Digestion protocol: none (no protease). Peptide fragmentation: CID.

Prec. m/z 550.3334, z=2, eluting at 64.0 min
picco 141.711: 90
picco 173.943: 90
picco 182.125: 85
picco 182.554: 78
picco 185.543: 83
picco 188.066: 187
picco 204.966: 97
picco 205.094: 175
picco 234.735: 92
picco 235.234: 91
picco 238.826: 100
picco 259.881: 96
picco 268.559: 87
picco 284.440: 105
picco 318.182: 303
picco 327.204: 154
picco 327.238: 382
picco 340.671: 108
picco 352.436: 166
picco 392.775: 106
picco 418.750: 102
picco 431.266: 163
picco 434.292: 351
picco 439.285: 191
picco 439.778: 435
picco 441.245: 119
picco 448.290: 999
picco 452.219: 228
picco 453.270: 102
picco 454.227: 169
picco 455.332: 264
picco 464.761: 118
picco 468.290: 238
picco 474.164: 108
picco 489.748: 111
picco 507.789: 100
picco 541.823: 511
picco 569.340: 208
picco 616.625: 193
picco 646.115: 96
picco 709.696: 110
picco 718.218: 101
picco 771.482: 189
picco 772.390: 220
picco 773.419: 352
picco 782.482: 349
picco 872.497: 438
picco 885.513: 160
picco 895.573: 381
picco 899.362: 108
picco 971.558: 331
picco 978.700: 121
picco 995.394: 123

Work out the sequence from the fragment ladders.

The 2+ precursor ion, m/z 550.3334, has neutral mass 1098.652 Da.

y series, read from the C-terminus, starting from water plus a proton (19.018):
y1 205.094: +186.076 = W
y2 318.182: +113.088 = L/I
y? 773.419: +455.237 = a gap of unknown composition
y? 872.497: +99.078 = V
y? 971.558: +99.061 = V
The gap from the last y ion to the whole peptide (MH+) is 128.10, which corresponds to K

b fragments, read from the N-terminus, starting with one proton (1.007):
b? 327.238: +326.231 = a gap of unknown composition
b? 455.332: +128.094 = K
b? 782.482: +327.150 = a gap of unknown composition
b? 895.573: +113.091 = L/I
MH+ - H2O - last b ion: 186.08 = W

These singly charged ions give only part of the sequence: KVVK{327.150}LW. Each L may be isoleucine.

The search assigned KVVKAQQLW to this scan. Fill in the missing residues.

327.150 Da is AQQ, whose residues add up to 327.154.
Whole peptide: calculated 1098.655 Da, measured 1098.652.

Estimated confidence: almost certain
What each peak is: 448.290 is b8^2; 541.823 is prec-NH3^2; 872.497 is y7; 439.778 is b8-NH3^2; 327.238 is b3; 895.573 is b8; 773.419 is y6; 782.482 is b7; 971.558 is y8; 318.182 is y2; 455.332 is b4; 439.285 is b8-H2O^2; 205.094 is y1; 441.245 is int(AQQL)